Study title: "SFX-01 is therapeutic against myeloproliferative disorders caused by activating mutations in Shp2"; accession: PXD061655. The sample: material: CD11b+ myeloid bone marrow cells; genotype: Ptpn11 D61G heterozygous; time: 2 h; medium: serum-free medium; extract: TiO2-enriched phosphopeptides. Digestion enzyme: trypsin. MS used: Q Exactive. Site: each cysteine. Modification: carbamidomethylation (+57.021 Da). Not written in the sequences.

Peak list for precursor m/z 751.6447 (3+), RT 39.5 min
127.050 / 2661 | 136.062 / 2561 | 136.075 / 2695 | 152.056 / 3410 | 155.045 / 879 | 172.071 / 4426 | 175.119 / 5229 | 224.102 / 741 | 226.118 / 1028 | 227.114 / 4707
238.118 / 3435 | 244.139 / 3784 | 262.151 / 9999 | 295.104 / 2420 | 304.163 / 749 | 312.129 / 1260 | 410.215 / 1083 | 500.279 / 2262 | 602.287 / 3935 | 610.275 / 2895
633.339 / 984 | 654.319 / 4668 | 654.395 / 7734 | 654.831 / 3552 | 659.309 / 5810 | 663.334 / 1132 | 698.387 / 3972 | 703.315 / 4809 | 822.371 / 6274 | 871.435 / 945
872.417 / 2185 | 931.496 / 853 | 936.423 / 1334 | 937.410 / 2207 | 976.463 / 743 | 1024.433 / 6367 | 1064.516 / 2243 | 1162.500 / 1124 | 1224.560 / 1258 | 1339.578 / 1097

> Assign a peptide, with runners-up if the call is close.
#1 GNAS[+79.9663]PGAAAHDSISDYGPQDSR, firm, 99%

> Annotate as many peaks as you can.
y1+ (175.119); y2+ (262.151); y5+ (602.287); y6+ (659.309); y7+ (822.371); y8+ (937.410); y9+ (1024.433); y11+ (1224.560); y12+ (1339.578); b2+ (172.071); y2-H2O+ (244.139); b2-NH3+ (155.045); b4-H3PO4+ (312.129); internal PQ (226.118); imm(Y) (136.075)

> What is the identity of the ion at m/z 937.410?
m/z 937.410 is assigned as y8+, that is, the last 8 residues (DYGPQDSR), charge 1+.